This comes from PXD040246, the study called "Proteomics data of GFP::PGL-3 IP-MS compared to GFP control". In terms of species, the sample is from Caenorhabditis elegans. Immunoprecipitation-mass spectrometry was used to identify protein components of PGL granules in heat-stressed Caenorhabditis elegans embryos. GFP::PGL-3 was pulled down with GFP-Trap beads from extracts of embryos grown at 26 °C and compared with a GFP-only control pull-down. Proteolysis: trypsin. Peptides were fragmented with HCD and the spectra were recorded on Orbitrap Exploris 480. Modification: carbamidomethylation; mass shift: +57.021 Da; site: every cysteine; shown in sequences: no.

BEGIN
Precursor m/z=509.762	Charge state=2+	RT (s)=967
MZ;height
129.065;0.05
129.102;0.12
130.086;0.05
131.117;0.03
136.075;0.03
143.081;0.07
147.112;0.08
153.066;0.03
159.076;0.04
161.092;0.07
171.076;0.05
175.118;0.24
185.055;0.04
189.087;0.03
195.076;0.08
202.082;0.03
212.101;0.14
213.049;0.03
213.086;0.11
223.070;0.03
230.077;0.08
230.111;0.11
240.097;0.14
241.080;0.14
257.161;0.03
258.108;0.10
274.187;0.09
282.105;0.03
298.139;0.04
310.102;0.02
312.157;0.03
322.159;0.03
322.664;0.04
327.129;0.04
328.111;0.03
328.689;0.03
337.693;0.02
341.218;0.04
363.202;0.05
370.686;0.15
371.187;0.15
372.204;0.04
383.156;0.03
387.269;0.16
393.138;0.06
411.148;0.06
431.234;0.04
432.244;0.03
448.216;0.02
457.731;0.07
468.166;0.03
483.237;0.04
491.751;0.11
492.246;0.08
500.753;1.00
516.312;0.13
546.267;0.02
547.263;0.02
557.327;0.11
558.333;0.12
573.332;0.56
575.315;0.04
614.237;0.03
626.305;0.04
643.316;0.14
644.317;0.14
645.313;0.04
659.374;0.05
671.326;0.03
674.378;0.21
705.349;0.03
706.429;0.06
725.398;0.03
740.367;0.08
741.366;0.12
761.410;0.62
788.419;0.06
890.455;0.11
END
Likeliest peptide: QESTGELVR
Confidence: 99%
Molecular formula: C41H71N13O17; Matched intensity: 55%; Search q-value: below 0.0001
Peak labels: 500.753 prec-H2O++ | 761.410 y7 | 573.332 y5 | 175.118 y1 | 674.378 y6 | 387.269 y3 | 241.080 b2-NH3 | 240.097 b2-H2O | 516.312 y4 | 230.111 a2 | 890.455 y8 | 258.108 b2 | 274.187 y2 | 161.092 int ST-CO | 171.076 int ST-H2O | 327.129 b3-H2O | 159.076 int TG | 372.204 y7-H2O++ | 328.111 b3-NH3 | 614.237 b6-H2O | 189.087 int ST | 328.689 y6-H2O++ | 257.161 y2-NH3 | 337.693 y6++